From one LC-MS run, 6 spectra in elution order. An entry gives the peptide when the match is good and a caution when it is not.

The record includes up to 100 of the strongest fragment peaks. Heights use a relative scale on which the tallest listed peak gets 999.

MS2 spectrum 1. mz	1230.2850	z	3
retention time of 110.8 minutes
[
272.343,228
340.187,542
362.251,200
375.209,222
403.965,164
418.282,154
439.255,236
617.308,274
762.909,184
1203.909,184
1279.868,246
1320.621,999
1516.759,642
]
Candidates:
- VVPELPEKYRPHQN[Deamidated]GIDQAPVPNYSEINQMPK 55%
Fragment assignments: internal-PEL (340.19) | y3 (375.21) | internal-VPEL (439.26) | y5 (617.31) | y11 (1320.62) | y13 (1516.76)

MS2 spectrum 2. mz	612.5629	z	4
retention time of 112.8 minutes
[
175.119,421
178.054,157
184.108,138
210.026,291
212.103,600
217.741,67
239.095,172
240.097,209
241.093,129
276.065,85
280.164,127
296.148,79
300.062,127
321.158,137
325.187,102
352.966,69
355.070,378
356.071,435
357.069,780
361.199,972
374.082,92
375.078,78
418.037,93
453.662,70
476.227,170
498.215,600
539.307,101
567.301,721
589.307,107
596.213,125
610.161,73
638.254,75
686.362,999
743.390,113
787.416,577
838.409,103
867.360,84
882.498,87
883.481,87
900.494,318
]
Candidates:
- RVSSHPAGGGN[Deamidated]GGSPNLLTPLDWR with an M+1 precursor 75%
- RVSSHPAGGGNGGSPN[Deamidated]LLTPLDWR with an M+1 precursor 15%
Fragment assignments for the leading candidate: y1 (175.12) | internal-PN-CO (184.11) | internal-PN (212.10) | internal-PNL (325.19) | y2 (361.20) | y3 (476.23) | a5 (539.31) | b5 (567.30) | y4 (589.31) | y5 (686.36) | y6 (787.42) | y7 (900.49)

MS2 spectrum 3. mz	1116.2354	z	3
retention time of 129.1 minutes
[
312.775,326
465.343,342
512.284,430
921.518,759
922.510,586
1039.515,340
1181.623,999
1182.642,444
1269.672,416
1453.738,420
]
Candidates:
- KVFDRESIQDALFASGGAGQSPYPALQHIDK with an M+1 precursor 60%
Fragment assignments: y4 (512.28) | y8 (921.52) | b20++ (1039.52) | y10 (1181.62) | y13 (1453.74)

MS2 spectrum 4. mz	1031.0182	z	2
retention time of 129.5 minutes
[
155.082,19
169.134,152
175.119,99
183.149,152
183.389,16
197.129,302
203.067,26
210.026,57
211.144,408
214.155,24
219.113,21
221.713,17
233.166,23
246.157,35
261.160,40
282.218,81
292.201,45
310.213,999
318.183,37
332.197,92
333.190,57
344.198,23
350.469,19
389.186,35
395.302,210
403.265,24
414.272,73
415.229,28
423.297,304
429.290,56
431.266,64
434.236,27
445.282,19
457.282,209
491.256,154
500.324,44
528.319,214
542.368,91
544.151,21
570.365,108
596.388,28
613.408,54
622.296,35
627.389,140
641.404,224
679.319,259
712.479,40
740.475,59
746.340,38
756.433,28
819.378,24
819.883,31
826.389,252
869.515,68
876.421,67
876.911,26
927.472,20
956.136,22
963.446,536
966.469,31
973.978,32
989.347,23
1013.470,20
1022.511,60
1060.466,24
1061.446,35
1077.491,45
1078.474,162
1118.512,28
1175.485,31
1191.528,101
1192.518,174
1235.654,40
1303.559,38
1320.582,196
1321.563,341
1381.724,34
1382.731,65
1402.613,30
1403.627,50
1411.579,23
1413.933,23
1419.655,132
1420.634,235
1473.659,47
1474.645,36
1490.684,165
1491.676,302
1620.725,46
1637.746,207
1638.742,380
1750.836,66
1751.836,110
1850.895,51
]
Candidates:
- LPVIFAVENN[Deamidated]HFGMGTSAR 65%
- LPVIFAVEN[Deamidated]NHFGMGTSAR 35%
Fragment assignments for the leading candidate: internal-PV-CO (169.13) | y1 (175.12) | a2 (183.15) | internal-PV (197.13) | b2 (211.14) | internal-FA (219.11) | internal-IF-CO (233.17) | y2 (246.16) | internal-IF (261.16) | a3 (282.22) | b3-H2O (292.20) | b3 (310.21) | internal-FAV (318.18) | internal-IFA (332.20) | y3 (333.19) | a4 (395.30) | b4 (423.30) | internal-VIFA (431.27) | y4 (434.24) | internal-PVIF (457.28) | y5 (491.26) | internal-PVIFA (528.32) | a5 (542.37) | b5 (570.37) | a6 (613.41) | y6 (622.30) | internal-PVIFAV (627.39) | b6 (641.40) | y7 (679.32) | a7 (712.48) | b7 (740.48) | y14++ (746.34) | y15++ (819.88) | y8 (826.39) | b8 (869.52) | y16++ (876.42) | y9 (963.45) | precursor-NH3++ (1022.51) | y10-H2O (1060.47) | y10-NH3 (1061.45) | y10 (1078.47) | y11-NH3 (1175.49) | y11 (1192.52) | b11 (1235.65) | y12-H2O (1303.56) | y12 (1321.56) | b12 (1382.73) | y13-H2O (1402.61) | y13-NH3 (1403.63) | y13 (1420.63) | y14-H2O (1473.66) | y14-NH3 (1474.65) | y14 (1491.68) | y15-H2O (1620.73) | y15 (1638.74) | y16 (1751.84) | y17 (1850.90)

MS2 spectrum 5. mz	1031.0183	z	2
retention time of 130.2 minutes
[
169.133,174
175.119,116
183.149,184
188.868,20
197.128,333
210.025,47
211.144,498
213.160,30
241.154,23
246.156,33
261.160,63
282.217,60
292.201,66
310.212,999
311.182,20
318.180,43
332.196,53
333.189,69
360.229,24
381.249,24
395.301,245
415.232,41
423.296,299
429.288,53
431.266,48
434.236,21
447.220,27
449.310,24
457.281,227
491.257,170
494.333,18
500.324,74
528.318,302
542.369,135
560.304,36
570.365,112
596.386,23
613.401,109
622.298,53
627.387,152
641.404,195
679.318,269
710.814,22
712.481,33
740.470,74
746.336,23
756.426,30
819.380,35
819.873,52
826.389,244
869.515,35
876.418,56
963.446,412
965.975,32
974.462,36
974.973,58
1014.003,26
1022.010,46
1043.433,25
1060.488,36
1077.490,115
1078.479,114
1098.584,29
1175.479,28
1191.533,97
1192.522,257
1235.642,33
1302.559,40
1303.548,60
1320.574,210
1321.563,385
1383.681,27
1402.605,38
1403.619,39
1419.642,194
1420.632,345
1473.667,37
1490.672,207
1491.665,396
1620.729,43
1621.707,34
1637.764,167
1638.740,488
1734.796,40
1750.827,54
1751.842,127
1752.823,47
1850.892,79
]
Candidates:
- LPVIFAVENN[Deamidated]HFGMGTSAR 70%
- LPVIFAVEN[Deamidated]NHFGMGTSAR 30%
Fragment assignments for the leading candidate: internal-PV-CO (169.13) | y1 (175.12) | a2 (183.15) | internal-PV (197.13) | b2 (211.14) | internal-VI (213.16) | y2 (246.16) | internal-IF (261.16) | a3 (282.22) | b3-H2O (292.20) | b3 (310.21) | internal-FAV (318.18) | internal-IFA (332.20) | y3 (333.19) | internal-VIF (360.23) | a4 (395.30) | b4 (423.30) | internal-VIFA (431.27) | y4 (434.24) | internal-PVIF (457.28) | y5 (491.26) | internal-PVIFA (528.32) | a5 (542.37) | b5 (570.37) | y6 (622.30) | internal-PVIFAV (627.39) | b6 (641.40) | y7 (679.32) | y13++ (710.81) | a7 (712.48) | b7 (740.47) | y14++ (746.34) | y15++ (819.87) | y8 (826.39) | b8 (869.52) | y16++ (876.42) | y9 (963.45) | y18++ (974.46) | y18++ iso1 (974.97) | precursor-H2O++ (1022.01) | y10 (1078.48) | b10 (1098.58) | y11-NH3 (1175.48) | y11 (1192.52) | b11 (1235.64) | y12-H2O (1303.55) | y12 (1321.56) | y13-H2O (1402.61) | y13-NH3 (1403.62) | y13 (1420.63) | y14-H2O (1473.67) | y14 (1491.67) | y15-H2O (1620.73) | y15-NH3 (1621.71) | y15 (1638.74) | y16-NH3 (1734.80) | y17 (1850.89)

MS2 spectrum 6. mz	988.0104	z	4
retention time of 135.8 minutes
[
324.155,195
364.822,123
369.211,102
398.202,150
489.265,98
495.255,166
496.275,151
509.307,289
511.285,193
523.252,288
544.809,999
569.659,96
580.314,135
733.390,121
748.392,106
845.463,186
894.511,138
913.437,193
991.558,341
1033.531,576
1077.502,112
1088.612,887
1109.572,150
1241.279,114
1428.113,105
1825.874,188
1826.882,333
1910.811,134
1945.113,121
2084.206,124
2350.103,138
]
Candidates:
- AAASPLPEGPAAPPEVYMPFHPFVGMPVPPGVQTPPAPK with an M+3 precursor 60%
Fragment assignments: internal-PPE (324.16) | internal-ASPL (369.21) | b5 (398.20) | y10++ (496.28) | y5 (509.31) | b6 (511.29) | internal-PEGPAA (523.25) | y11++ (544.81) | y9 (894.51) | y10 (991.56) | b12 (1033.53) | y11 (1088.61)

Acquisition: The study covers Leishmania tarentolae and Trypanosoma cruzi cruzi. The peptides come from proteins digested with trypsin. The data come from Q Exactive.